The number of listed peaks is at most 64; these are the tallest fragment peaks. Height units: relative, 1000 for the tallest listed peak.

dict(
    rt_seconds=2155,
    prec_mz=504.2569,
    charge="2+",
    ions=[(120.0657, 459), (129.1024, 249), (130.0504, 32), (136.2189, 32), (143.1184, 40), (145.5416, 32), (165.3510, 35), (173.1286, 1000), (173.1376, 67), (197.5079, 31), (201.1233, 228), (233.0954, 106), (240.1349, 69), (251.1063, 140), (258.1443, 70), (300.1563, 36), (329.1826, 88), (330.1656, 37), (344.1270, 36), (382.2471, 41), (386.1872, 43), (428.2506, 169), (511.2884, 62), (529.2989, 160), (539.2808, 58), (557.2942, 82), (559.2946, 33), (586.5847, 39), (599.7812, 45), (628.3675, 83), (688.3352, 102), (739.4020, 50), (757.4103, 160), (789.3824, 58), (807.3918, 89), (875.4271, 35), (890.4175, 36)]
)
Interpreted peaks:
ion	m/z
y(1) +T	120.07
y(2) +M	251.11
y(7)	807.39
b(2) +TV	201.12
b(3) +E	330.17
b(5) +KA	529.30
b(6) +V	628.37
b(7) +E	757.41
y(2)-18	233.10
y(7)-18	789.38
b(5)-18	511.29
b(7)-18	739.40
a(2)	173.13
internal EK-18	240.13
internal EK	258.14
internal AVE	300.16
internal EKA	329.18
internal VEKA	428.25
Shortlist:
1. TVEKAVEMT (99%)
Modified residues: none | Share of listed intensity explained: 74% | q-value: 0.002 | Neutral mass: 1006.499 Da | Peptide ends: one end was not made by the enzyme | Order not fixed by the main ion series: T1-V2, K4-A5

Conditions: The digestion used Asp-N. Instrument: Orbitrap Exploris 480, HCD.